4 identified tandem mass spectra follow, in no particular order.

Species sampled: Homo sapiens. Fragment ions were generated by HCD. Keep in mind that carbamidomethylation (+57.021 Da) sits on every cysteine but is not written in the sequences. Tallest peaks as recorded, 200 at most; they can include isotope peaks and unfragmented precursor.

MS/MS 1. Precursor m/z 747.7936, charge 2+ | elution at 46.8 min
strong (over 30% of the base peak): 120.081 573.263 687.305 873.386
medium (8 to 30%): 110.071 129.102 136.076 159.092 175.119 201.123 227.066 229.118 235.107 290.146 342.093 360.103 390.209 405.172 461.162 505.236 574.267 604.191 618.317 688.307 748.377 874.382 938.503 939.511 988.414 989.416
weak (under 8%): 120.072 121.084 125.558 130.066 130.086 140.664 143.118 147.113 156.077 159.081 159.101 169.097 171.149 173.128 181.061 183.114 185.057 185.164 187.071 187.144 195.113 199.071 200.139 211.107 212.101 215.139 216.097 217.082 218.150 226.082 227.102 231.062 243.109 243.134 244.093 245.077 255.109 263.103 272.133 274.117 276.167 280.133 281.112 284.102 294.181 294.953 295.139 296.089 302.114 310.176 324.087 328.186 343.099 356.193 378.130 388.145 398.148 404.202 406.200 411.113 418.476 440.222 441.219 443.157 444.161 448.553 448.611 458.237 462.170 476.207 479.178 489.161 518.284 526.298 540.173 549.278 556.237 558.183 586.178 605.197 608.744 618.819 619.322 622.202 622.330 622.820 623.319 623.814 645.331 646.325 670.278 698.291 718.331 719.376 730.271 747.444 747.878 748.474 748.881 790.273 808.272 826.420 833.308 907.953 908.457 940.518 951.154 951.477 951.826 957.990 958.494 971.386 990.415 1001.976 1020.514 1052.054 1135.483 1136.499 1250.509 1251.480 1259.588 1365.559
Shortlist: {"EDDFDWNPADRD": 0.99}
Molecular formula: C63H83N17O26
Explained peaks: imm. F = 120.081, imm. F+i = 121.084, imm. W = 159.092, internal PA = 169.097, internal AD = 187.071, a2 = 217.082, b2-18 = 227.066, internal DD = 231.062, internal DF-28 = 235.107, b2 = 245.077, internal DF = 263.103, y2-18 = 272.133, internal DW-28 = 274.117, y2 = 290.146, internal DW = 302.114, b3-18 = 342.093, b3-18+i = 343.099, b3 = 360.103, internal DDF = 378.130, y3-17 = 388.145, y3 = 405.172, internal PADR = 440.222, y4 = 476.207, b4-18 = 489.161, y5-17 = 556.237, y5 = 573.263, y5+i = 574.267, b5-18 = 604.191, b5-18+i = 605.197, b5 = 622.202, y6-17 = 670.278, y6 = 687.305, y6+i = 688.307, b6-18 = 790.273, b6 = 808.272, y7 = 873.386, y7+i = 874.382, y8-17 = 971.386, y8 = 988.414, y8+i = 989.416, y8+2i = 990.415, y9 = 1135.483, y10 = 1250.509

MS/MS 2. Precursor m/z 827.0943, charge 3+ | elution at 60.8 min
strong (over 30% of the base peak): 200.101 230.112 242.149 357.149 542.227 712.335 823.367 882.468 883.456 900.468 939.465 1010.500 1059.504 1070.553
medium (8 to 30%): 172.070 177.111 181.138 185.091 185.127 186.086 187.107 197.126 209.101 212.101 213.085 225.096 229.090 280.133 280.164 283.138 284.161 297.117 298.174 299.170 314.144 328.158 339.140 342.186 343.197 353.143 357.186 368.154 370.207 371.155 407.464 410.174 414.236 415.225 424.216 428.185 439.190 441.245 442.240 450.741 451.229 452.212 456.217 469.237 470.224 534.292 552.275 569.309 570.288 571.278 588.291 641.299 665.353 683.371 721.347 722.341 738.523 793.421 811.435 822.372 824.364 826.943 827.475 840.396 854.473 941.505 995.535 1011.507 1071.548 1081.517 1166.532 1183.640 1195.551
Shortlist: {"QTASVTLQAIAAQNAAVQAVNAHSN picked at isotope +1": 0.90}
Molecular formula: C103H172N34O37
Explained peaks: internal AI = 185.127, internal NA = 186.086, internal SV = 187.107, internal QA = 200.101, internal AH = 209.101, b2-18 = 212.101, b2-17 = 213.085, internal HS = 225.096, b2 = 230.112, internal LQ = 242.149, b3-18 = 283.138, internal AVQ = 299.170, internal AQN = 314.144, y3-18 = 339.140, internal TLQ = 343.197, y3 = 357.149, internal AAVQ = 370.207, b4-17 = 371.155, y4-18 = 410.174, y4 = 428.185, b5-18 = 469.237, b5-17 = 470.224, y5 = 542.227, b6-18 = 570.288, b6-17 = 571.278, b6 = 588.291, y6 = 641.299, b7-18 = 683.371, y7 = 712.335, b8-18 = 811.435, y8-18 = 822.372, y8-17 = 823.367, y8-17+i = 824.364, y8 = 840.396, b9-18 = 882.468, b9-17 = 883.456, b9 = 900.468, y9 = 939.465, b10-18 = 995.535, y10 = 1010.500, y10+i = 1011.507, y11 = 1081.517, y12 = 1195.551

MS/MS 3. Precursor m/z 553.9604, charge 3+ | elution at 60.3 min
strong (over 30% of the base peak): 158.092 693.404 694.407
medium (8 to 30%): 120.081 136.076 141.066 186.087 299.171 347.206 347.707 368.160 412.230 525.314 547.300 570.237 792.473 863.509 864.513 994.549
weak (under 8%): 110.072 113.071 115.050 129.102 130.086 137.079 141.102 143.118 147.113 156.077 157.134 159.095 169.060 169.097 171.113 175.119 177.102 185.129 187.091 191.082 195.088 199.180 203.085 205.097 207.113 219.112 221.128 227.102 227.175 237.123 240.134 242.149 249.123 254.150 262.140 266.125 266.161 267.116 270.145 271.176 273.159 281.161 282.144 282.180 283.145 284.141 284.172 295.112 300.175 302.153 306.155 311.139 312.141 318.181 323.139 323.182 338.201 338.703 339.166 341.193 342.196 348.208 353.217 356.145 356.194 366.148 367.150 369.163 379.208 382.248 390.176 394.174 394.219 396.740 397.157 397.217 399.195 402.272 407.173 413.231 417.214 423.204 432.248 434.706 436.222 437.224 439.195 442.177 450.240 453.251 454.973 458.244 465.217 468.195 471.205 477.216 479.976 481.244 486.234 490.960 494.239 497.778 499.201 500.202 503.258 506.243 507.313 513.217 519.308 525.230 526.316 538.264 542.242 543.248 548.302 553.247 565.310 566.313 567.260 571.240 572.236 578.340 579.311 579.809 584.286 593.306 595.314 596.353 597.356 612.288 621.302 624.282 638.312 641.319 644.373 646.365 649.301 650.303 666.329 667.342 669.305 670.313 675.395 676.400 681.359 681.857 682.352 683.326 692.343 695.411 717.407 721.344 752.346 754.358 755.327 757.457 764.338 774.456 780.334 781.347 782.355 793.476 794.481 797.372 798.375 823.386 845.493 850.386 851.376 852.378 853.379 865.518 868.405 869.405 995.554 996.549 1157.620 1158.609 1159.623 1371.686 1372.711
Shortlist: {"NAIGFYMAVPALAGHK": 0.99}
Molecular formula: C77H118N20O19S
Explained peaks: imm. H = 110.072, imm. F = 120.081, y1-18 = 129.102, y1-17 = 130.086, imm. Y = 136.076, imm. Y+i = 137.079, internal PA-28 = 141.102, internal IG-28 = 143.118, y1 = 147.113, internal AI-28 = 157.134, a2 = 158.092, a2+i = 159.095, b2-17 = 169.060, internal PA = 169.097, internal IG = 171.113, internal GF-28 = 177.102, internal AI = 185.129, b2 = 186.087, b2+i = 187.091, internal GH = 195.088, internal MA = 203.085, internal GF = 205.097, internal AIG = 242.149, internal AGH = 266.125, y2-18 = 266.161, internal YM-28 = 267.116, a3 = 271.176, b3-18 = 281.161, b3-17 = 282.144, internal PAL = 282.180, internal FY-28 = 283.145, y2 = 284.172, internal YM = 295.112, b3 = 299.171, b3+i = 300.175, internal MAV = 302.153, internal FY = 311.139, internal FY+i = 312.141, internal IGF = 318.181, y3-18 = 323.182, b4-17 = 339.166, y3 = 341.193, y3+i = 342.196, y7^2 = 347.206, y7^2+i = 347.707, y7^2+2i = 348.208, internal PALA = 353.217, b4 = 356.194, internal YMA = 366.148, internal YMA+i = 367.150, internal GFY = 368.160, internal GFY+i = 369.163, internal LAGH = 379.208, y4-18 = 394.219, y8^2 = 396.740, y4 = 412.230, y4+i = 413.231, internal FYM = 442.177, internal YMAV = 465.217, internal IGFY = 481.244, b5-17 = 486.234, y10^2 = 497.778, internal GFYM = 499.201, internal GFYM+i = 500.202, b5 = 503.258, internal FYMA = 513.217, y5 = 525.314, y5+i = 526.316, internal PALAGH = 547.300, internal PALAGH+i = 548.302, y11^2 = 579.311, y11^2+i = 579.809, y6 = 596.353, y6+i = 597.356, b6-17 = 649.301, b6-17+i = 650.303, b6 = 666.329, y13^2 = 681.359, y13^2+i = 681.857, y7 = 693.404, y7+i = 694.407, y7+2i = 695.411, b7-17 = 780.334, y8 = 792.473, y8+i = 793.476, y8+2i = 794.481, b7 = 797.372, b7+i = 798.375, b8-18 = 850.386, b8-17 = 851.376, b8-17+i = 852.378, b8-17+2i = 853.379, y9 = 863.509, y9+i = 864.513, y9+2i = 865.518, b8 = 868.405, b8+i = 869.405, y10 = 994.549, y10+i = 995.554, y10+2i = 996.549, y11 = 1157.620

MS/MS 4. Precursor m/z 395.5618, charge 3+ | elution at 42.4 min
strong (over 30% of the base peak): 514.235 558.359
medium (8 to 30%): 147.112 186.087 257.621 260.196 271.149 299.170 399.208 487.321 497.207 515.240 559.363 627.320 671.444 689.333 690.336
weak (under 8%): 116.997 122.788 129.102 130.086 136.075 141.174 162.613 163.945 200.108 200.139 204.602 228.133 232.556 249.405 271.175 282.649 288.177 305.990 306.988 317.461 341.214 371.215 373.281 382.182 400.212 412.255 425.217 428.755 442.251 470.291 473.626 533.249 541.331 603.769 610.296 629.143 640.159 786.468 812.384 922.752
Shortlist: {"RNQDLANLIK": 0.99}
Molecular formula: C50H89N17O16
Explained peaks: y1-18 = 129.102, y1-17 = 130.086, y1 = 147.112, internal AN = 186.087, b3^2 = 200.108, internal NL-28 = 200.139, internal NL = 228.133, b4^2 = 257.621, y2 = 260.196, b2 = 271.149, internal LAN = 299.170, a3 = 371.215, y3 = 373.281, b3-17 = 382.182, b3 = 399.208, b3+i = 400.212, internal LANL = 412.255, y4-17 = 470.291, y4 = 487.321, b4-17 = 497.207, b4 = 514.235, b4+i = 515.240, y5-17 = 541.331, y5 = 558.359, y5+i = 559.363, b5-17 = 610.296, b5 = 627.320, y6 = 671.444, y7 = 786.468